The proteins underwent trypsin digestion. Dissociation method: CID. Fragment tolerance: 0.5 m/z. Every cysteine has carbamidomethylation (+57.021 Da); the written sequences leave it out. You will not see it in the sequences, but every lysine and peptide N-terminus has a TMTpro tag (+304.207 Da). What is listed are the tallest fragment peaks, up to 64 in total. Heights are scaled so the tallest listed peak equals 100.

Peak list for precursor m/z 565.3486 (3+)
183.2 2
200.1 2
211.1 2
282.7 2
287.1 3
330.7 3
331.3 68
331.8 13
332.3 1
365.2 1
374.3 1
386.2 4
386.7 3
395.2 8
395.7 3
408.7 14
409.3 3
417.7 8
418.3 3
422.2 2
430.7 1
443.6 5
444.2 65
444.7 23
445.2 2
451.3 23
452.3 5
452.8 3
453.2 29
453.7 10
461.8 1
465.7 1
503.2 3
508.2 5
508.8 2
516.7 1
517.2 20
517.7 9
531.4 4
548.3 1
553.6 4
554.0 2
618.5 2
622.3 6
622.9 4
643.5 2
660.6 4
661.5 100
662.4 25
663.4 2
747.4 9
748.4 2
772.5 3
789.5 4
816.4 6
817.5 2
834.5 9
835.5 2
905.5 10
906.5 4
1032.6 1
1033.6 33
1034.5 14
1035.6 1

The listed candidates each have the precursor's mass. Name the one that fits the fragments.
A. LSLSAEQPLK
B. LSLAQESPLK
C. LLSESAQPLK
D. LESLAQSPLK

LLSESAQPLK, listed as C.

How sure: near certain
Interpreted peaks: 451.3 is y1 +K | 661.5 is y3 +PL | 331.3 is y3^2 | 789.5 is y4 +Q | 395.2 is y4^2 | 418.3 is b1 +L | 531.4 is b2 +L | 618.5 is b3 +S | 747.4 is b4 +E | 834.5 is b5 +S | 417.7 is b5^2 | 905.5 is b6 +A | 453.2 is b6^2 | 1033.6 is b7 +Q | 517.2 is b7^2 | 622.3 is b9^2 +PL | 772.5 is y4-NH3 | 816.4 is b5-H2O | 408.7 is b5-H2O^2 | 444.2 is b6-H2O^2 | 508.2 is b7-H2O^2 | 452.3 is y1 M+1 | 662.4 is y3 M+1 | 748.4 is b4 M+1 | 817.5 is b5-H2O M+1 | 835.5 is b5 M+1 | 906.5 is b6 M+1 | 1034.5 is b7 M+1